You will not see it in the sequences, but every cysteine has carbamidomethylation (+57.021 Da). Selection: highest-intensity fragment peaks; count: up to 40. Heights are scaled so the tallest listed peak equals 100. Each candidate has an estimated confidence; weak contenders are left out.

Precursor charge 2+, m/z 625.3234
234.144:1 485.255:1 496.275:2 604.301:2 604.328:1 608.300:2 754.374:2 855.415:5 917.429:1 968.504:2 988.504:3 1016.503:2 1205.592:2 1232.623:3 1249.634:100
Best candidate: unknown
Observed mass: 1248.632 Da

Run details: Source organism: Mus musculus. Digestion enzyme: trypsin. The mass spectrometer was timsTOF Pro. The software merged each recognised isotope cluster into one peak at charge 1.